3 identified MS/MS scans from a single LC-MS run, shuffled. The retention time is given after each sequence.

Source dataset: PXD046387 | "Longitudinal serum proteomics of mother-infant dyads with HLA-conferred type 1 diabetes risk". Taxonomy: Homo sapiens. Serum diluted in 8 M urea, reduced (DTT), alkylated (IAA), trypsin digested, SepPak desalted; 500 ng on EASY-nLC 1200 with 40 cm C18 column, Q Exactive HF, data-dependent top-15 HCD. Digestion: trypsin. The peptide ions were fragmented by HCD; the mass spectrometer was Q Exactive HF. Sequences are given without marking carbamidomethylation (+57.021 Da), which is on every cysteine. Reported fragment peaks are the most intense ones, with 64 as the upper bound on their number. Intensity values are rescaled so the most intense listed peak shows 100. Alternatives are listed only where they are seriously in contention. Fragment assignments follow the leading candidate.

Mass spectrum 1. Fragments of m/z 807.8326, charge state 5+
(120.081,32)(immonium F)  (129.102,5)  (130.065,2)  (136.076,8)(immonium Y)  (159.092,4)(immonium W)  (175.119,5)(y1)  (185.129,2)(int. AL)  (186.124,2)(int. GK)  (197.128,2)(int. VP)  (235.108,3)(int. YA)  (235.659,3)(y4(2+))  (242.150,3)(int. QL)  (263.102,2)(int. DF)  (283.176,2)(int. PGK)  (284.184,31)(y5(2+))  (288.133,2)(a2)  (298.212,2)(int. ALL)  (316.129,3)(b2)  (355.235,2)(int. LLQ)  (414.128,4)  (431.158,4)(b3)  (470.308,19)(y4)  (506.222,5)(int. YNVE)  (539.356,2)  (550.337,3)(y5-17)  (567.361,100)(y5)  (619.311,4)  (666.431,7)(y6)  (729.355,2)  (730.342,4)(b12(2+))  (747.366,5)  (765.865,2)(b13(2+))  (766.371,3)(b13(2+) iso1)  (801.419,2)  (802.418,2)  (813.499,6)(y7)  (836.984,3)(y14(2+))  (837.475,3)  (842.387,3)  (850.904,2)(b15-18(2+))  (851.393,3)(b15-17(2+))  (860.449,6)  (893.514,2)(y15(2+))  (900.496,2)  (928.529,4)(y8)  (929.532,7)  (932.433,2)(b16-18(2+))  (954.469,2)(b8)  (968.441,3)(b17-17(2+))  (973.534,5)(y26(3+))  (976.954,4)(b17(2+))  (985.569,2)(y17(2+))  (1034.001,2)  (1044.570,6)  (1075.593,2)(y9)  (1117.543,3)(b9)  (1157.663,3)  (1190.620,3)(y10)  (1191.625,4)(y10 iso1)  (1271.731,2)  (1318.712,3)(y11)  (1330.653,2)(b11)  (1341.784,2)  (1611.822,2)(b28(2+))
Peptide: WEDPGKQLYNVEATSYALLALLQLKDFDFVPPVVR
Chance of being right: 99%
Next best: none close
RT: 41.4 min

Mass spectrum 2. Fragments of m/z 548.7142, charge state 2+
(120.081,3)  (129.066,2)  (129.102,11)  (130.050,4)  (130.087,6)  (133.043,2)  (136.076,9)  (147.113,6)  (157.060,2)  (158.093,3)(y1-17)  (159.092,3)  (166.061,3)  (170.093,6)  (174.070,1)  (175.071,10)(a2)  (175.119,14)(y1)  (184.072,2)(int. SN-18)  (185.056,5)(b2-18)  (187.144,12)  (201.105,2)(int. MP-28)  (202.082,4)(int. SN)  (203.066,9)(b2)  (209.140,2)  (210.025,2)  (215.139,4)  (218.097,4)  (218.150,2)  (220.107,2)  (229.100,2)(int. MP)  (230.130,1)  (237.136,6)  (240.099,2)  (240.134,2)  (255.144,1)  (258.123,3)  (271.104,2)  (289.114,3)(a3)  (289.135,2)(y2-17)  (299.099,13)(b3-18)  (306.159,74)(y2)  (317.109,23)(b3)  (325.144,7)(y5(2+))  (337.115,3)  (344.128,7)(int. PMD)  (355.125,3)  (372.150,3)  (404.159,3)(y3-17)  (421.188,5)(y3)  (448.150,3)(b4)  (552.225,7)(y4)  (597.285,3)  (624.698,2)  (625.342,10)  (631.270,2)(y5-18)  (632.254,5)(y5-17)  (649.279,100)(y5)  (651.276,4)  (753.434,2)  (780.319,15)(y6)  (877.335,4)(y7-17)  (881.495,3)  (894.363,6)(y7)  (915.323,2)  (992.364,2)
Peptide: DSNMPMDMR
Chance of being right: 99%
Next best: none close
RT: 19.2 min

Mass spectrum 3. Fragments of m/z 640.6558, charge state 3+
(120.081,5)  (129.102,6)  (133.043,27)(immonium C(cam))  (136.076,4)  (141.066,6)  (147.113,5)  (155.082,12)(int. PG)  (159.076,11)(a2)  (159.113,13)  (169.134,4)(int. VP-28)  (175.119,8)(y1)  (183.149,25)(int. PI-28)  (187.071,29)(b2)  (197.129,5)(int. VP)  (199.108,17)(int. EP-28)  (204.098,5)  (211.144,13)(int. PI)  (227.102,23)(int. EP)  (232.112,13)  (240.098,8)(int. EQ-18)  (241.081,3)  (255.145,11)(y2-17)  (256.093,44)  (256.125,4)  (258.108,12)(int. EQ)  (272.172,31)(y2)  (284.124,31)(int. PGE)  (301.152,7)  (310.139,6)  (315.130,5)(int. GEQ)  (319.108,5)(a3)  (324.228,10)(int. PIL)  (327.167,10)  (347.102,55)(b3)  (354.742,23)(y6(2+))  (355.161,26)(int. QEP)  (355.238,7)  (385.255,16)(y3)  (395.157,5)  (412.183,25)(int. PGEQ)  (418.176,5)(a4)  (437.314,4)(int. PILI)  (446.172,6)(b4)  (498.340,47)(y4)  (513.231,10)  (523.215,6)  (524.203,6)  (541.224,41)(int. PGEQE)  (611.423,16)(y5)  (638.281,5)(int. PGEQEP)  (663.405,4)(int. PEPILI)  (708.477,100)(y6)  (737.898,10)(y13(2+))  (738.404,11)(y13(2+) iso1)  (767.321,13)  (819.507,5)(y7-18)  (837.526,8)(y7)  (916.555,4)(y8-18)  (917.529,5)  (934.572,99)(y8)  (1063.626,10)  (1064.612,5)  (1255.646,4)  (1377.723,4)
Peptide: GECVPGEQEPEPILIPR
Chance of being right: 99%
Next best: none close
RT: 30.5 min